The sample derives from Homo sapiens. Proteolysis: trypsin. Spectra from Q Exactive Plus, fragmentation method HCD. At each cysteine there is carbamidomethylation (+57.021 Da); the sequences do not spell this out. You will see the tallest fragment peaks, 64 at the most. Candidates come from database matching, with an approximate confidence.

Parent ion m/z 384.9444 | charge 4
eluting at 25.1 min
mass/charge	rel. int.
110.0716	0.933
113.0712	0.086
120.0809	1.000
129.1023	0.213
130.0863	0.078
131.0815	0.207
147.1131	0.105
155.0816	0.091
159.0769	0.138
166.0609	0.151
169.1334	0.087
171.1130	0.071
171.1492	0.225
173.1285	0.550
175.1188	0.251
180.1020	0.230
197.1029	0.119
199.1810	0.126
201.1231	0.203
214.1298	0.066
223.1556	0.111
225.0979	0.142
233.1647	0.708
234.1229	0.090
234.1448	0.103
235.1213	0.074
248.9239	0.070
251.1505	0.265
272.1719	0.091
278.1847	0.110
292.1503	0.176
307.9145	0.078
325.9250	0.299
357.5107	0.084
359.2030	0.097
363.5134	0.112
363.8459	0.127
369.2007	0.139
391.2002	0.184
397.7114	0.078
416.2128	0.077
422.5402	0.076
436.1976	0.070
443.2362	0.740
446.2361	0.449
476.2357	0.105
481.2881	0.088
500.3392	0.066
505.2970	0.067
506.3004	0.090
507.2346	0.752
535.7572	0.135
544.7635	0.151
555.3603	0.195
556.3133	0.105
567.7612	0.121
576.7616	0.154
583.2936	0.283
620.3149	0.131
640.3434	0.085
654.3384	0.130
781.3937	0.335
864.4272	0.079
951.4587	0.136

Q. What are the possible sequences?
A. ASLLHSM[+15.9949]PTHSSPR
ID confidence: 0.99

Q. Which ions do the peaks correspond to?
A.
175.1188	y1
272.1719	y2
359.2030	y3
180.1020	y3^2+
446.2361	y4
583.2936	y5
292.1503	y5^2+
781.3937	y7
391.2002	y7^2+
576.7616	y10^2+
159.0769	b2
422.5402	b12^3+
864.4272	y8-CH4SO
951.4587	y9-CH4SO
544.7635	y10-CH4SO^2+
567.7612	y10-H2O^2+
131.0815	a2
110.0716	immonium H

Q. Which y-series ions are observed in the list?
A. y1, y2, y3, y4, y5, y7 and y10.

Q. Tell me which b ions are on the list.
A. b2 and b12.